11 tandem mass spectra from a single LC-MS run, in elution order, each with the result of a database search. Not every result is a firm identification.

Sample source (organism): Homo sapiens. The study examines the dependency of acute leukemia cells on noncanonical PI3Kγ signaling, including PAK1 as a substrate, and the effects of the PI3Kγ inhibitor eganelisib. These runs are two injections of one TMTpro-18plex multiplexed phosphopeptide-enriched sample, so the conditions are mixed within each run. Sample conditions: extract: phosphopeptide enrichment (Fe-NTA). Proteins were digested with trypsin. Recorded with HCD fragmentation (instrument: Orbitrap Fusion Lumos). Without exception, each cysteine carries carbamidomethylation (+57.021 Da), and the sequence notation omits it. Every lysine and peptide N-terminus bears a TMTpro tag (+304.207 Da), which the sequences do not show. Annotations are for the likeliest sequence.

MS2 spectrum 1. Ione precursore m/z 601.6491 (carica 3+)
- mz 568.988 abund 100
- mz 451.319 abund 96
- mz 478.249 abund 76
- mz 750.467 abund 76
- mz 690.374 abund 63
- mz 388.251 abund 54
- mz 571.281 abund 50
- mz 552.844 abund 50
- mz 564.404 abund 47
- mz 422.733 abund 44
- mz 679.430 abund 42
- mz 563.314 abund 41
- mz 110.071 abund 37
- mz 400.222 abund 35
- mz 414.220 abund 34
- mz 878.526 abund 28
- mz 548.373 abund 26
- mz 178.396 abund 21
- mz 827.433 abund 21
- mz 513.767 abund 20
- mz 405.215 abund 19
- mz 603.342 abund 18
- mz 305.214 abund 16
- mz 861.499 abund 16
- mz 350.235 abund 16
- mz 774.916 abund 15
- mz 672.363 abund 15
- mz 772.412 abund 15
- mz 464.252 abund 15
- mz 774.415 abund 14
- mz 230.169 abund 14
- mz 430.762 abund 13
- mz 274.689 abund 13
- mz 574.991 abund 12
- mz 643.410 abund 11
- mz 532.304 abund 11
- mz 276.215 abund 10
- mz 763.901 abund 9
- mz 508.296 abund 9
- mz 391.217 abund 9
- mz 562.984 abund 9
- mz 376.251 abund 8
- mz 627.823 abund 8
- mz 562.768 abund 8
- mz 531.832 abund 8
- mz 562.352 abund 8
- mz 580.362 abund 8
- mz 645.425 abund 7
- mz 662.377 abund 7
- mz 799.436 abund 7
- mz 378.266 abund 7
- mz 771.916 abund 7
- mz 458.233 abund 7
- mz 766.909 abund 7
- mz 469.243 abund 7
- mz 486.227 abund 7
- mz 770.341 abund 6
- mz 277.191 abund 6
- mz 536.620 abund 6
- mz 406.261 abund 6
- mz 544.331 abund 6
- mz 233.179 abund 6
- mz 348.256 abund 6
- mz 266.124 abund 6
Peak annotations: 451.319 y1 +K | 564.404 y2 +I | 679.430 y3 +D | 750.467 y4 +A | 878.526 y5 +Q | 508.296 y6²⁺ +H | 861.499 y5-NH3 | 430.762 y5-H2O²⁺ | 532.304 b3-H3PO4 | 603.342 b4-H3PO4 | 690.374 b5-H3PO4 | 770.341 b5-H2O | 827.433 b6-H3PO4 | 414.220 b6-H3PO4²⁺ | 478.249 b7-H3PO4²⁺ | 513.767 b8-H3PO4²⁺ | 571.281 b9-H3PO4²⁺ | 627.823 b10-H3PO4²⁺ | 568.988 parent-H3PO4³⁺ | 266.124 int. HQ | 110.071 imm(H) | 305.214 tag ion
Top candidate: S[+79.9663]ASASHQADIK, probability 65% or SAS[+79.9663]ASHQADIK, probability 30%

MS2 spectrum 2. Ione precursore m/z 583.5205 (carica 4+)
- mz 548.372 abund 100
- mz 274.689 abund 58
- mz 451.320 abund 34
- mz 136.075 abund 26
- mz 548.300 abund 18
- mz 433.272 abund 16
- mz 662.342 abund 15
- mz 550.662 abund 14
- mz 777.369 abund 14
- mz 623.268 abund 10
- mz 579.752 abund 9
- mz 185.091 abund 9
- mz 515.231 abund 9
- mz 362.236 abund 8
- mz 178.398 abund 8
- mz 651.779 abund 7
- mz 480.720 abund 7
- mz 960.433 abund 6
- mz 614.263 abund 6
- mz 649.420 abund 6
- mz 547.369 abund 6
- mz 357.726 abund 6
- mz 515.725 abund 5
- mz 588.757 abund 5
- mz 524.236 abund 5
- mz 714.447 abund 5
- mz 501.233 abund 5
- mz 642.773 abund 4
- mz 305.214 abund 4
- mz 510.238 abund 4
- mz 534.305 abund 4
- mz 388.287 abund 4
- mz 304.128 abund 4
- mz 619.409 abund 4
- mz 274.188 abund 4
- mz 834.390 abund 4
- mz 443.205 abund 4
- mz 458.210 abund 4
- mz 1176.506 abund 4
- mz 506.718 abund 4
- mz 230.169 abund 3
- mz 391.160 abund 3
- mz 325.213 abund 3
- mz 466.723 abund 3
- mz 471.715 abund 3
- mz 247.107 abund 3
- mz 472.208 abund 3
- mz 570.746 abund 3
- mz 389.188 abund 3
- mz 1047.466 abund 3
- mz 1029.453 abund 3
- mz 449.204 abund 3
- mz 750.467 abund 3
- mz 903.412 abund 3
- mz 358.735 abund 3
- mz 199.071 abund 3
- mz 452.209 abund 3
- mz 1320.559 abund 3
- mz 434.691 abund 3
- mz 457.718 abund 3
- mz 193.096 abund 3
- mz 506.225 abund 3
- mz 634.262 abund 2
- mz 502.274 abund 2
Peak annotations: 451.320 y1 +K | 548.372 y2 +P | 274.689 y2²⁺ | 649.420 y3 +T | 325.213 y3²⁺ | 750.467 y4 +T | 362.236 b1 +G | 433.272 b2 +A | 548.300 b3 +D | 662.342 b4 +N | 777.369 b5 +D | 834.390 b6 +G | 903.412 b7-H3PO4 | 960.433 b8-H3PO4 | 1047.466 b9-H3PO4 | 1176.506 b10-H3PO4 | 1320.559 b12-H3PO4 | 136.075 imm(Y) | 305.214 tag ion
Top candidate: GADNDGS[+79.9663]GSESGYTTPK, probability 99%
Share of listed intensity explained: 61%

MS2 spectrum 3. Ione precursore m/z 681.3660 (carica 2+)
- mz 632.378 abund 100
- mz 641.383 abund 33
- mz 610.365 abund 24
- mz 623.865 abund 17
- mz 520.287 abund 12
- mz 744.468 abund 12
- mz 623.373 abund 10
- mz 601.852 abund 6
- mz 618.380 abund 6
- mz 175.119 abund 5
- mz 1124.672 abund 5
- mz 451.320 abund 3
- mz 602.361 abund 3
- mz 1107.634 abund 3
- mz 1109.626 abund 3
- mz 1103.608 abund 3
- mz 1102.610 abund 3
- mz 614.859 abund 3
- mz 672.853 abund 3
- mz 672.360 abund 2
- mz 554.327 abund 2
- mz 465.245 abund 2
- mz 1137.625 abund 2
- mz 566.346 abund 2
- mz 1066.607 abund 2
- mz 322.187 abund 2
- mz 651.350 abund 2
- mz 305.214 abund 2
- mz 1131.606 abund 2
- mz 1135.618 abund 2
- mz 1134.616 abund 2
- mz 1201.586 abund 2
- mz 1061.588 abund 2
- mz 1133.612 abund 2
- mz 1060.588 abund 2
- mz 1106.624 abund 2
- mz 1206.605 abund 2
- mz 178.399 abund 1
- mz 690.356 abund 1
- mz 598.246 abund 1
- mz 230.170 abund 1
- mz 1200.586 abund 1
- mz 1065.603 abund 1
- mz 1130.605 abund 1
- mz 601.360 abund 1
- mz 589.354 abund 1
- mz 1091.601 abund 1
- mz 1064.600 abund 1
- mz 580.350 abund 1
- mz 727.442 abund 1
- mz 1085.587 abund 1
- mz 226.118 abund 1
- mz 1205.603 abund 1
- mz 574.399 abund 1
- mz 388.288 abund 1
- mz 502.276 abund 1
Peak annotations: 175.119 y1 +R | 322.187 y2 +F | 520.287 y4 +PT | 574.399 b2 +IR | 502.276 y4-H2O | 690.356 y6-H3PO4 | 744.468 b4-H3PO4 | 632.378 parent-H3PO4²⁺ | 672.360 parent-H2O²⁺ | 672.853 parent-NH3²⁺ | 305.214 tag ion
Top candidate: IRTS[+79.9663]PTFR, probability 95%
Share of listed intensity explained: 45%

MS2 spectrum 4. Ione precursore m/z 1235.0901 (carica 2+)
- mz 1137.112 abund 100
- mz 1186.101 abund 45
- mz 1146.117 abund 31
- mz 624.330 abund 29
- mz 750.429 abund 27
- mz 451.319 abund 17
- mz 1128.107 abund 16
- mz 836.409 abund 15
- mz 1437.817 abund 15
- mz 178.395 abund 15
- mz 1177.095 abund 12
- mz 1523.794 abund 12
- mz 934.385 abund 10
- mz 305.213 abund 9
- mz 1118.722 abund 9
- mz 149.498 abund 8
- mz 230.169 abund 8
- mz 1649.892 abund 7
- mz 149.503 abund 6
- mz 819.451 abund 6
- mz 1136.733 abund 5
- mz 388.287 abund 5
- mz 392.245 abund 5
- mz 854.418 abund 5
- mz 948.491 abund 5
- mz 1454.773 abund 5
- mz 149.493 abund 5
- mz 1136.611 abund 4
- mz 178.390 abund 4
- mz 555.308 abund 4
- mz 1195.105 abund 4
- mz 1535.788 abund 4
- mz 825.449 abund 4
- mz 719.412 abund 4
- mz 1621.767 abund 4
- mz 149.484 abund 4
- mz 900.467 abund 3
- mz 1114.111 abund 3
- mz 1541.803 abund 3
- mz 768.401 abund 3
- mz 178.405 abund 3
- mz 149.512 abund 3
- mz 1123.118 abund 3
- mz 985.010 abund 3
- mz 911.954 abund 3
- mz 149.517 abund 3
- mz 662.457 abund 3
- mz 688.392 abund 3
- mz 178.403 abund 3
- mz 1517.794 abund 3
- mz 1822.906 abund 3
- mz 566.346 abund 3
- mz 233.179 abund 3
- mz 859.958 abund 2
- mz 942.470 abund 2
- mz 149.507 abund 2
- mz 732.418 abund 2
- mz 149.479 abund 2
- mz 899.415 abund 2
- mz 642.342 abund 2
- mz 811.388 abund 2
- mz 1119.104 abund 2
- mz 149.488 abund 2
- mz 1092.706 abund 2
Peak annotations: 451.319 y1 +K | 566.346 y2 +D | 750.429 y4 +PS | 1535.788 y8 | 768.401 y8²⁺ | 392.245 b1 +S | 555.308 b2 +Y | 934.385 b5 +S[+79.9663]PD | 732.418 y4-H2O | 819.451 y5-H3PO4 | 899.415 y5-H2O | 948.491 y6-H3PO4 | 1437.817 y8-H3PO4 | 1517.794 y8-H2O | 719.412 y8-H3PO4²⁺ | 1649.892 y10-H3PO4 | 825.449 y10-H3PO4²⁺ | 624.330 b3-H3PO4 | 836.409 b5-H3PO4 | 1454.773 b8-H3PO4 | 1621.767 b9-H3PO4 | 811.388 b9-H3PO4²⁺ | 1186.101 parent-H3PO4²⁺ | 305.213 tag ion
Top candidate: SYS[+79.9663]PDGKES[+79.9663]PSDK, probability 99%
Share of listed intensity explained: 42%

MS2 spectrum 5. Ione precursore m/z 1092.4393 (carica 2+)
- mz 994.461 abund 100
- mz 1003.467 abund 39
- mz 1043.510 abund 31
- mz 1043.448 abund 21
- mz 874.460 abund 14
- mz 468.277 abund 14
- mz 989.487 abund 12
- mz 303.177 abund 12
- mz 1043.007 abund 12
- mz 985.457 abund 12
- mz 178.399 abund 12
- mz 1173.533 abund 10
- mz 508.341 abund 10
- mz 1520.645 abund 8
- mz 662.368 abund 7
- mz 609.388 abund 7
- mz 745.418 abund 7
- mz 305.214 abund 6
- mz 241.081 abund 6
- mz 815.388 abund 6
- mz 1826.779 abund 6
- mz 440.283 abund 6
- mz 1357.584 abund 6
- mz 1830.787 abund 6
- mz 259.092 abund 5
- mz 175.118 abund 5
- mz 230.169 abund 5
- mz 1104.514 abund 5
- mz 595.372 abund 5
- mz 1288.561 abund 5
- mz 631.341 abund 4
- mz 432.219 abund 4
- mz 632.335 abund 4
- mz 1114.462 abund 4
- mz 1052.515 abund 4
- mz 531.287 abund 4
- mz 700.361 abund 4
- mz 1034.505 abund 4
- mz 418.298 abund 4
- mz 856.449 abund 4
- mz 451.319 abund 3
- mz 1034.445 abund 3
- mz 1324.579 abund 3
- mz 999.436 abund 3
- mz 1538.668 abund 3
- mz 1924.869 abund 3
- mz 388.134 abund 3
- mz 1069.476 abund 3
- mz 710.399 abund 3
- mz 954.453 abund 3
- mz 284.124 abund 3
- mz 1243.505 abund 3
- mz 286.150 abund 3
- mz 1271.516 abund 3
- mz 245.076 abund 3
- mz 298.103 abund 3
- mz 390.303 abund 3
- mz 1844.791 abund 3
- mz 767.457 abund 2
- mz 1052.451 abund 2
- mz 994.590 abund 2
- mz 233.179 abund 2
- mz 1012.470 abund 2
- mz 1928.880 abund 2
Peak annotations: 175.118 y1 +R | 303.177 y2 +Q | 432.219 y3 +E | 531.287 y4 +V | 632.335 y5 +T | 745.418 y6 +L | 874.460 y7 +E | 989.487 y8 +D | 1104.514 y9 +D | 1271.516 y10 +S[+79.9663] | 468.277 b1 +Y | 631.341 b2 +Y | 286.150 y2-NH3 | 856.449 y7-H2O | 1173.533 y10-H3PO4 | 1288.561 y11-H3PO4 | 700.361 b3-H3PO4 | 815.388 b4-H3PO4 | 440.283 a1 | 1043.448 parent-H3PO4²⁺ | 305.214 tag ion
Top candidate: YYS[+79.9663]DS[+79.9663]DDELTVEQR, probability 99%
Share of listed intensity explained: 30%

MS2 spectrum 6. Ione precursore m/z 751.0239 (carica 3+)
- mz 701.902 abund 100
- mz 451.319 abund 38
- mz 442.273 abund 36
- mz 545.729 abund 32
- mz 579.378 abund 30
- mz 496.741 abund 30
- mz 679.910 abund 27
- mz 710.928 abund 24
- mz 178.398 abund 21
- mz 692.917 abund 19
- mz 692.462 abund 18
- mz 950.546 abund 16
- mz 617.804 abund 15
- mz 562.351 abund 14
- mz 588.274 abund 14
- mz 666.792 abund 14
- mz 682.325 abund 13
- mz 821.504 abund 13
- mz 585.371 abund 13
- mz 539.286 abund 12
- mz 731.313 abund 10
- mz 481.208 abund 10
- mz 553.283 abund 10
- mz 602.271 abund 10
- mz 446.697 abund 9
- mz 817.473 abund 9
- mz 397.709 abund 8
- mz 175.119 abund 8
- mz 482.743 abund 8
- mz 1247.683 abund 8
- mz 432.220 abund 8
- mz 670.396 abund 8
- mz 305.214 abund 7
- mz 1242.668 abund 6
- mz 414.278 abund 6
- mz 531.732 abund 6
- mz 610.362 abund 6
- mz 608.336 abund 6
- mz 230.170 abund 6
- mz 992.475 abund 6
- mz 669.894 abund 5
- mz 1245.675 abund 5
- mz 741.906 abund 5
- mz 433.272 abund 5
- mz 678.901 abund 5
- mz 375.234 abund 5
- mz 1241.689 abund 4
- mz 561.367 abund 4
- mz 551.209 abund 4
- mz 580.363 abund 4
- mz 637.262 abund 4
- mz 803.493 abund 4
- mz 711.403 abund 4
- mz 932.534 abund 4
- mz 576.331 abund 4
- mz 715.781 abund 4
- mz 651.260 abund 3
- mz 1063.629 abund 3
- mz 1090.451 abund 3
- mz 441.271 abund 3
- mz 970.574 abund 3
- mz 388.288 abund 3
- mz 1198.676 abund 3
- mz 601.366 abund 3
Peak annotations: 451.319 y1 +K | 579.378 y2 +Q | 692.462 y3 +L | 821.504 y4 +E | 950.546 y5 +E | 1063.629 y6 +I | 442.273 b1 +H | 610.362 b3 +PA | 446.697 b5²⁺ +S[+79.9663]D | 651.260 b8²⁺ +S[+79.9663]EI | 715.781 b9²⁺ +E | 561.367 y2-H2O | 562.351 y2-NH3 | 803.493 y4-H2O | 932.534 y5-H2O | 397.709 b5-H3PO4²⁺ | 481.208 b6-H3PO4²⁺ | 1090.451 b7-H3PO4 | 545.729 b7-H3PO4²⁺ | 602.271 b8-H3PO4²⁺ | 666.792 b9-H3PO4²⁺ | 731.313 b10-H3PO4²⁺ | 414.278 a1 | 305.214 tag ion
Top candidate: HPAS[+79.9663]DS[+79.9663]EIEELQK, probability 99%
Share of listed intensity explained: 41%

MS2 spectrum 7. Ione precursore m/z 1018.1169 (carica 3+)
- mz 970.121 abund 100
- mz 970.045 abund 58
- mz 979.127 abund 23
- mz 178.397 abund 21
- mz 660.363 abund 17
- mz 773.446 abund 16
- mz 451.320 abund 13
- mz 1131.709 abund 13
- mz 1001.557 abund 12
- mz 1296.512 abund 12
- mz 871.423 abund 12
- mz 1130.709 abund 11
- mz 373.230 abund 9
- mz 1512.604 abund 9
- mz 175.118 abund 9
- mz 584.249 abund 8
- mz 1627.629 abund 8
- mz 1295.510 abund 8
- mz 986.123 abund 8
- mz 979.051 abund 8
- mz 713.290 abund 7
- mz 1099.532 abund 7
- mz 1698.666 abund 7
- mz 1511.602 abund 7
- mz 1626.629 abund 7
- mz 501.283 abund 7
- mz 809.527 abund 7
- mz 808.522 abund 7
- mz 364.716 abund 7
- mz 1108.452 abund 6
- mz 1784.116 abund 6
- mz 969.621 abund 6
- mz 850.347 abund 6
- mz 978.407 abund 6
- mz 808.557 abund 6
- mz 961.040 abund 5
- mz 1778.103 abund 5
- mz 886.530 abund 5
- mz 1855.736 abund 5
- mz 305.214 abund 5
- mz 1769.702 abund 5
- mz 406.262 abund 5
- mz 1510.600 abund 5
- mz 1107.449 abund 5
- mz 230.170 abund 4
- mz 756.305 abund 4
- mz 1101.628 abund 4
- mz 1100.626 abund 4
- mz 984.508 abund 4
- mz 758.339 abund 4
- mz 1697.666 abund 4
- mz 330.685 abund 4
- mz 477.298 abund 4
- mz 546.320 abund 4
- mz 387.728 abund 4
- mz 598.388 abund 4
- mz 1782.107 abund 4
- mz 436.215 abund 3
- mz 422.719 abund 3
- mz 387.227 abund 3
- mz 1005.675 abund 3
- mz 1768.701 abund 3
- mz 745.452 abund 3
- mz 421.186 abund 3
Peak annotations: 175.118 y1 +R | 421.186 y3 +MD | 584.249 y4 +Y | 713.290 y5 +E | 850.347 y6 +H | 978.407 y7 +Q | 1107.449 y8 +E | 1295.510 y10 +GM | 1510.600 y12 +SQ | 406.262 b1 +T | 477.298 b2 +A | 758.339 b4 +S[+79.9663]N | 871.423 b5 +I | 984.508 b6 +I | 1099.532 b7 +D | 546.320 b3-H3PO4 | 660.363 b4-H3PO4 | 773.446 b5-H3PO4 | 886.530 b6-H3PO4 | 1001.557 b7-H3PO4 | 1100.626 b8-H3PO4 | 305.214 tag ion | 1101.628 b8-H3PO4 13C | 1108.452 y8 13C | 1296.512 y10 13C | 1511.602 y12 13C | 1512.604 y12 13C2
Top candidate: TAS[+79.9663]NIIDVSAADSQGMEQHEYMDR, probability 99%
Share of listed intensity explained: 33%

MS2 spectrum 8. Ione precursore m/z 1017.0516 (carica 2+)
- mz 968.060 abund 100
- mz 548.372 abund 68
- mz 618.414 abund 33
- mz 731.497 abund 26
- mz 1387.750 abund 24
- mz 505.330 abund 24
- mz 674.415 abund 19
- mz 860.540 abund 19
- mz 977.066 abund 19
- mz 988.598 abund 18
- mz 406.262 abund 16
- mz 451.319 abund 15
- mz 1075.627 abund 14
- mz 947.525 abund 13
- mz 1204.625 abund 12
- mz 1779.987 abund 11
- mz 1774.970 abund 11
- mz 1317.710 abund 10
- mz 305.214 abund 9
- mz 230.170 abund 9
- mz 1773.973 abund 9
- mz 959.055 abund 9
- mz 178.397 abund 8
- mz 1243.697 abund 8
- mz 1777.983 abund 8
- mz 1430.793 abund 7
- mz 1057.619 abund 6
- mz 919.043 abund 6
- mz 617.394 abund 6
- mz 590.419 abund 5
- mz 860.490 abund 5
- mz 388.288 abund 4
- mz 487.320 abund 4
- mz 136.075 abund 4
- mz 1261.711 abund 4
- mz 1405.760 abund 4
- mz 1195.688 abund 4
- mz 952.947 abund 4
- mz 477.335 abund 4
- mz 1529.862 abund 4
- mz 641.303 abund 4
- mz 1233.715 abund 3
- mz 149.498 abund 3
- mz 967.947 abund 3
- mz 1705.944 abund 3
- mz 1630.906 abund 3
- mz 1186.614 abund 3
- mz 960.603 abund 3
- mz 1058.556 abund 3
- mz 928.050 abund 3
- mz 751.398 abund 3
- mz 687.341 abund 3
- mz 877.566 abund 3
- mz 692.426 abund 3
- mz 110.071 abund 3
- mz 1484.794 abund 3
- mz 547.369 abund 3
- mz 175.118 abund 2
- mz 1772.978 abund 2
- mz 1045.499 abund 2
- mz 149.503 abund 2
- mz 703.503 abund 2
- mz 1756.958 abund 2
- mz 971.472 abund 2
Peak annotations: 451.319 y1 +K | 548.372 y2 +P | 1045.499 y6 | 406.262 b1 +T | 505.330 b2 +V | 618.414 b3 +I | 731.497 b4 +I | 860.540 b5 +E | 988.598 b6 +Q | 1075.627 b7 +S | 1261.711 b8 +W | 617.394 y3-H3PO4 | 674.415 y4-H3PO4 | 860.490 y5-H3PO4 | 947.525 y6-H3PO4 | 1204.625 y8-H3PO4 | 1317.710 y9-H3PO4 | 1430.793 y10-H3PO4 | 1529.862 y11-H3PO4 | 487.320 b2-H2O | 1057.619 b7-H2O | 1243.697 b8-H2O | 1387.750 b10-H3PO4 | 1484.794 b11-H3PO4 | 477.335 a2 | 590.419 a3 | 703.503 a4 | 960.603 a6 | 1233.715 a8 | 968.060 parent-H3PO4²⁺ | 305.214 tag ion
Top candidate: TVIIEQSWGS[+79.9663]PK, probability 99%
Share of listed intensity explained: 75%

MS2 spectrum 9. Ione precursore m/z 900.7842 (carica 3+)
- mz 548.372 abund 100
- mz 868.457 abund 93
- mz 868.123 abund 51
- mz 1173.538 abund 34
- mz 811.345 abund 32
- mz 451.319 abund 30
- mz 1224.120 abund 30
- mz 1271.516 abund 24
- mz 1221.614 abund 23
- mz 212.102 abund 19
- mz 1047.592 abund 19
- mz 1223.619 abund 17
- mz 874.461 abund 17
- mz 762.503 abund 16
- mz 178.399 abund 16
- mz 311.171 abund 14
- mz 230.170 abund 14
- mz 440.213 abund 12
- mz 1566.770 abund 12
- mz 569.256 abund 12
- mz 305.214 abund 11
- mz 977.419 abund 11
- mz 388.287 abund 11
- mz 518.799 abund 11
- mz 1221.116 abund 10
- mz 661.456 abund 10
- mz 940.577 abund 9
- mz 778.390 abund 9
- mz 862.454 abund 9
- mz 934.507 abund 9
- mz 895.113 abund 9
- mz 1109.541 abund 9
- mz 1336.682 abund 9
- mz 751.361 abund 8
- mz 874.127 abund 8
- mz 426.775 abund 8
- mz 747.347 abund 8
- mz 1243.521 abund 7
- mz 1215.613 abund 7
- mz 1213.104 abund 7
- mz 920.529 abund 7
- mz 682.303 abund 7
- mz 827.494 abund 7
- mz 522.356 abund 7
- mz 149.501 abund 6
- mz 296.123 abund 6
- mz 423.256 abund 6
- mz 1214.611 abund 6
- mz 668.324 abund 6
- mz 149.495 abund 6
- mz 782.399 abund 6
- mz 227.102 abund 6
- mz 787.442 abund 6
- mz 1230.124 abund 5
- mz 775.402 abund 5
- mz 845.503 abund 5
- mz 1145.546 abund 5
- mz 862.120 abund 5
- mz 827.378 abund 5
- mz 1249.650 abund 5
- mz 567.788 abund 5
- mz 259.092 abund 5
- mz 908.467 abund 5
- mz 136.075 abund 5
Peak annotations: 787.442 y7 | 934.507 y8 +F | 1047.592 y9 +L | 1249.650 y11 +SD | 1336.682 y12 +S | 1566.770 y14 +TE | 426.775 b2²⁺ +KD | 567.788 b4²⁺ +S[+79.9663]D | 827.378 b9²⁺ | 518.799 b4-H3PO4²⁺ | 778.390 b9-H3PO4²⁺ | 908.467 b11-H3PO4²⁺ | 868.123 parent-H3PO4³⁺ | 895.113 parent-NH3³⁺ | 305.214 tag ion | 868.457 parent-H3PO4³⁺ 13C
Top candidate: KDS[+79.9663]DTESSDLFTNLNLGR, probability 90%
Share of listed intensity explained: 29%

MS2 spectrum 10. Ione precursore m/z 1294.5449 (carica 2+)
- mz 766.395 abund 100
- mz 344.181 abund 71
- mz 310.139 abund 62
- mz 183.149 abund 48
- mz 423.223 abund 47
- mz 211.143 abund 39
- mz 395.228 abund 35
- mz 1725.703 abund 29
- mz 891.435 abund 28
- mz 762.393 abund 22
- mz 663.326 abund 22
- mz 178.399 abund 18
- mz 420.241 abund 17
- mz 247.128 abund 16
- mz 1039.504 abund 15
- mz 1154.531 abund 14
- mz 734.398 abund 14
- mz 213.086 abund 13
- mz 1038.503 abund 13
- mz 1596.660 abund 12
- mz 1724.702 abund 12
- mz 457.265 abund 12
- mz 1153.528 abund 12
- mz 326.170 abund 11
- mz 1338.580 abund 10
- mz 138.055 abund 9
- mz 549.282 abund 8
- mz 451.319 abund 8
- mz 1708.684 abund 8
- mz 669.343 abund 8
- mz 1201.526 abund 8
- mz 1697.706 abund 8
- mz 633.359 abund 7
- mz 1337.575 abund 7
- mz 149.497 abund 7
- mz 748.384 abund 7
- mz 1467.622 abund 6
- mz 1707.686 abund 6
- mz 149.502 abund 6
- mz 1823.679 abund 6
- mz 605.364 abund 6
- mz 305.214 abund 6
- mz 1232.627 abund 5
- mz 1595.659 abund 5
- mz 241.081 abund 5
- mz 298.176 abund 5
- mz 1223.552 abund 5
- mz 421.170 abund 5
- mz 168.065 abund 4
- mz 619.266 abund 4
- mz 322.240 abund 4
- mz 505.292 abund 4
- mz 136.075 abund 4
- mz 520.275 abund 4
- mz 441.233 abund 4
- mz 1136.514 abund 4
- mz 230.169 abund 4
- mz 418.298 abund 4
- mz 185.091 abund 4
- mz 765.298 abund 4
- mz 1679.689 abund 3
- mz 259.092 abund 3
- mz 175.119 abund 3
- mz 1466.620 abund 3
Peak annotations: 247.128 y2 +LD | 344.181 y3 +P | 457.265 y4 +L | 669.343 y6 +PD | 766.395 y7 +P | 420.241 b1 +D | 549.282 b2 +E | 663.326 b3 +N | 762.393 b4 +V | 891.435 b5 +E | 1038.503 b6 +F | 1153.528 b7 +D | 326.170 y3-H2O | 748.384 y7-H2O | 1136.514 b7-NH3 | 1337.575 b9-H3PO4 | 1466.620 b10-H3PO4 | 1595.659 b11-H3PO4 | 1724.702 b12-H3PO4 | 734.398 a4 | 183.149 int. LP-CO | 185.091 int. PD-CO | 211.143 int. LP | 213.086 int. PD | 241.081 int. EE-H2O | 259.092 int. EE | 310.139 int. PPD | 423.223 int. PPDL | 520.275 int. PPDLP | 633.359 int. PPDLPL | 305.214 tag ion | 1039.504 b6 13C | 1154.531 b7 13C | 1338.580 b9-H3PO4 13C
Top candidate: DENVEFDS[+79.9663]DEEEPPDLPLD, probability 99%
Share of listed intensity explained: 74%

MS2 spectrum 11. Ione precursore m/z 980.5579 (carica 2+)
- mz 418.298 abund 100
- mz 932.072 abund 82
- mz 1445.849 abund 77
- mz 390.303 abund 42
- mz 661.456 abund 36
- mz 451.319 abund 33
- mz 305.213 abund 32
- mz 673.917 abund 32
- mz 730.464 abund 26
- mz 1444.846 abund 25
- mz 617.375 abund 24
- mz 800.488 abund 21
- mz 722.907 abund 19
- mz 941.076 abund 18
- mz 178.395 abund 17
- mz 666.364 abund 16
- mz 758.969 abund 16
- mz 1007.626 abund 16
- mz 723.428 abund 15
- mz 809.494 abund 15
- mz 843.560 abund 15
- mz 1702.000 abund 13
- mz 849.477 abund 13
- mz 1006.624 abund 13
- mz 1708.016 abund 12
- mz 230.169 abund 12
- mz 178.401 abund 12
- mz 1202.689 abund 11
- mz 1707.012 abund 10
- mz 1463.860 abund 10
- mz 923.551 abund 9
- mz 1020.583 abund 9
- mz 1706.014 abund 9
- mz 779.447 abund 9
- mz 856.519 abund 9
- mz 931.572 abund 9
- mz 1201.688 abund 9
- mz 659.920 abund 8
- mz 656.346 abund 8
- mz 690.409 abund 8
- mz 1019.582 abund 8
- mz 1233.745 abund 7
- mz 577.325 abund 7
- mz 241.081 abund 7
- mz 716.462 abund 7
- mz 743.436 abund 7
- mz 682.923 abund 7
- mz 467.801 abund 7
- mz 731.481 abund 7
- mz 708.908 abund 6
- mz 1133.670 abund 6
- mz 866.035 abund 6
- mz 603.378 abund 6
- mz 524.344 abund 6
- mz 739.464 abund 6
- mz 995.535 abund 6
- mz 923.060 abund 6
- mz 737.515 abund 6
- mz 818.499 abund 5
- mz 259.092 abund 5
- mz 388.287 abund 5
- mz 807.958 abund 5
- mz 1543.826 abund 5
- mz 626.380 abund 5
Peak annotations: 451.319 y1 +K | 661.456 y3 +PL | 666.364 y8²⁺ | 418.298 b1 +I | 743.436 b5 | 856.519 b6 +I | 1019.582 b7 +Y | 843.560 y5-H3PO4 | 1006.624 y6-H3PO4 | 1233.745 y8-H3PO4 | 617.375 y8-H3PO4²⁺ | 1444.846 y11-H3PO4 | 1201.688 b9-H3PO4 | 390.303 a1 | 931.572 parent-H3PO4²⁺ | 305.213 tag ion | 1007.626 y6-H3PO4 13C | 1020.583 b7 13C | 1202.689 b9-H3PO4 13C
Top candidate: IPGGNIYIS[+79.9663]PLK, probability 99%
Share of listed intensity explained: 41%